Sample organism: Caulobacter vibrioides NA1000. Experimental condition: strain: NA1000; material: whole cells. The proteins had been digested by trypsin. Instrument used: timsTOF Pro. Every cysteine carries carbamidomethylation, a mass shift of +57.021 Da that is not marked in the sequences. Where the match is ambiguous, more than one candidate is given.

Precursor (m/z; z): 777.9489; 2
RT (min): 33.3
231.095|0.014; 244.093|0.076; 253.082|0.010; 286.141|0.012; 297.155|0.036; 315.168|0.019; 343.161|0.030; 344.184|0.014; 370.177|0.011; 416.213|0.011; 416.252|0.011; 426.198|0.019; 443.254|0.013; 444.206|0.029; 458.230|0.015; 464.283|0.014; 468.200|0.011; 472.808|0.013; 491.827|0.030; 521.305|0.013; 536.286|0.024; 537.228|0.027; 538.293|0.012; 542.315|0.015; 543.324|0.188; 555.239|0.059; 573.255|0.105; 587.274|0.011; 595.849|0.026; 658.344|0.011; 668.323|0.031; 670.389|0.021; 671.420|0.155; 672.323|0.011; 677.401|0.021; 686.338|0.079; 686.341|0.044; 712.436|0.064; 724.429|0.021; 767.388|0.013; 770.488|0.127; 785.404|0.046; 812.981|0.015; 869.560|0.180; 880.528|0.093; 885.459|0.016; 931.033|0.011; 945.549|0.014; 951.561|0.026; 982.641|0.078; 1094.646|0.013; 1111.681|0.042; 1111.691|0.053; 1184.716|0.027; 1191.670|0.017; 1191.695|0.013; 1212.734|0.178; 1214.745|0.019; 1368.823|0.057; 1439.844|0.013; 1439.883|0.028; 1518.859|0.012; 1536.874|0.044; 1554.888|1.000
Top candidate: DAGVTEIVVKPVTAR
Chance of being right: 0.99
PTMs: none
Chemical formula: C68H119N19O22
Error: +3.6 ppm
Matched intensity: 77%
Bond coverage: 10 of 14
Species: Caulobacter vibrioides
Observed mass: 1553.883 Da
Peak assignments: {"b3": 244.093, "a4": 315.168, "b4": 343.161, "int(TEI)": 344.184, "a5": 416.213, "b5-H2O": 426.198, "int(VTEI)": 443.254, "b5": 444.206, "y9++": 491.827, "y5": 543.324, "b6-H2O": 555.239, "b6": 573.255, "b12-H2O++": 595.849, "a7": 658.344, "b7-H2O": 668.323, "y6": 671.420, "b7": 686.338, "b8-H2O": 767.388, "y7": 770.488, "b8": 785.404, "y8": 869.560, "y9": 982.641, "y10-NH3": 1094.646, "y10": 1111.681, "b12-NH3": 1191.670, "y11": 1212.734, "y13": 1368.823, "y14": 1439.844, "precursor": 1554.888}
Probable co-eluting peptide: AVQPAQPAAPLAKPPVVAAAAPAAAPAPAKPATK (4+), giving y4 416.252, y7 712.436, y9 880.528, y10 951.561